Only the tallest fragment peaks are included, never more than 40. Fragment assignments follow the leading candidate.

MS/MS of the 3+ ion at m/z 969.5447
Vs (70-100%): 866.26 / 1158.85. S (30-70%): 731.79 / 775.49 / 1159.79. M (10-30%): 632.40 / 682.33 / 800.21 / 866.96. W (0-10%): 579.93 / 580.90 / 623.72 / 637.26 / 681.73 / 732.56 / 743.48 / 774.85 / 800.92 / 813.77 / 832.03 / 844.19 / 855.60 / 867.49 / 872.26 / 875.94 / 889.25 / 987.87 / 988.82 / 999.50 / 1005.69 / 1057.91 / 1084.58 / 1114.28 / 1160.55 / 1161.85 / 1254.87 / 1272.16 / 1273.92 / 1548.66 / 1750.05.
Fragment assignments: y2+ at 637.26, y7+ at 1158.85, y7++ at 579.93, b6+ at 889.25, b9++ at 632.40, b10++ at 682.33, b11++ at 731.79, b12+ at 1548.66, b12++ at 774.85, b14-H2O++ at 866.26, y7+ isotope at 1159.79
Best match: (tmtpro)-GEDAVIVC(cam)DVVSSLPPTIIWK(tmtpro), 75%
Measured neutral mass: 2905.612 Da

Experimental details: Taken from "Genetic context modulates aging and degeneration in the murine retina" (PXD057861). The sample derives from Mus musculus. Sample details: material: retina; mixed conditions: nine mouse strains at 4, 12 and 18 months, both sexes, plus pooled carrier channel. Cleaved with trypsin. Which instrument and fragmentation? Orbitrap Eclipse and CID. Expect fragment mass errors of up to 0.5 m/z.